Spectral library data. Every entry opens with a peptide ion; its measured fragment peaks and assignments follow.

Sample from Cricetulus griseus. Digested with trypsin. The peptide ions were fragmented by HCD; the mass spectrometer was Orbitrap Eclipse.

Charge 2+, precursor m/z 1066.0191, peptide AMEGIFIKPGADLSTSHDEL
174.159 311
175.089 65 a2
185.835 29
199.989 29
203.084 89 b2
229.968 27
242.186 43 int IK
300.156 30 int EGI
318.181 64 int GIF
345.140 32
371.193 39
389.148 187 b4
389.204 37 int LSTS
426.233 30
437.038 29
457.212 33
474.236 154 a5
500.252 55
502.231 172 b5
513.226 163 y4
516.439 26
518.263 45
536.213 29
573.308 42
588.320 29
600.263 101 y5
604.287 37
613.331 29
621.306 112 a6
631.337 28
649.297 311 b6
649.763 29
685.331 59 y13 2+
701.310 98 y6
702.337 37
734.387 79 a7
762.385 197 b7
788.349 70 y7
794.957 50
815.405 120 y15 2+
857.429 45
864.453 36
864.947 82
866.403 35
869.421 34 b17-H2O 2+
878.439 73 b17 2+
890.482 70 b8
899.955 35
900.463 97 y17 2+
901.419 141 y8
902.450 38
926.972 32
935.949 270 b18 2+
964.980 84 y18 2+
981.435 114
989.987 38
990.510 79
1000.477 177 b19 2+
1009.463 44
1016.467 45 y9
1017.010 50
1025.512 46
1026.030 64
1048.506 49
1057.023 137 precursor-H2O 2+
1109.534 42
1110.481 73
1144.508 87 y11
1223.559 83 y12-H2O
1230.621 75 b12
1241.194 50
1241.559 999 y12
1351.660 58 y13-H2O
1352.646 75 y13-NH3
1369.659 429 y13
1430.715 37 b14
1431.736 34
1482.753 138 y14
1600.831 48 b16-H2O
1618.804 85 b16
1629.828 216 y15
1630.802 134
1877.890 34
P(correct): 99%